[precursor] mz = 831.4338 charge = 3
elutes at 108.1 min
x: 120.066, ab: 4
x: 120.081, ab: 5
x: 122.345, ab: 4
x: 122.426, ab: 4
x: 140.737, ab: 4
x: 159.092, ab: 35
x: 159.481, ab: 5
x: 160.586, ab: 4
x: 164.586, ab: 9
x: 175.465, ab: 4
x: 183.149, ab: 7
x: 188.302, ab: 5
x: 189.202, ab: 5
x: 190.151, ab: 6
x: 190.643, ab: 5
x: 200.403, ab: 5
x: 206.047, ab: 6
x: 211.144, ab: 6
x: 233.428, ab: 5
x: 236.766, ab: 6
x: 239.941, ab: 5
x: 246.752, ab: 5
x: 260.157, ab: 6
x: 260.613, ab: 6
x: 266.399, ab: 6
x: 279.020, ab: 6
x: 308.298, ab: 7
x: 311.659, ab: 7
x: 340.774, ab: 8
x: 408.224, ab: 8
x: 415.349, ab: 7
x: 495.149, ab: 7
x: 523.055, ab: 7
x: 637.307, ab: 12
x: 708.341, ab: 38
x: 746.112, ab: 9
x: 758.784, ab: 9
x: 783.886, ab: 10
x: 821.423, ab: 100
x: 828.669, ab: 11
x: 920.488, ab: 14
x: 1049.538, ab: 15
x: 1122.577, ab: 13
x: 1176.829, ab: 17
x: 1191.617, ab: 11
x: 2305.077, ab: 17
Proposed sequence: [TMT6plex]-YEDALVEAAWPLGSAIEAVSAT (prob. 0.90)
Mods: a TMT 6/10/11-plex tag on the N-terminus
Molecular formula: C110[13C]4H175N24[15N]O37
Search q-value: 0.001
Residues whose order the peaks leave open: Y1-D3, W10-A21
Assigned peaks:
ion	m/z
y1	120.066
b3	637.307
b4	708.341
b5	821.423
b6	920.488
b7	1049.538
b9	1191.617
internal PL-CO	183.149
internal PL	211.144
imm W	159.092

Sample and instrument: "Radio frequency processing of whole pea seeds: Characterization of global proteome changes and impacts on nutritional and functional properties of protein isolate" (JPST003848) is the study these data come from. The material is from Lathyrus oleraceus subsp. oleraceus. Conditions of this sample: material: seed protein isolate. Protein digestion was performed with trypsin. Note that the instrument was Q Exactive.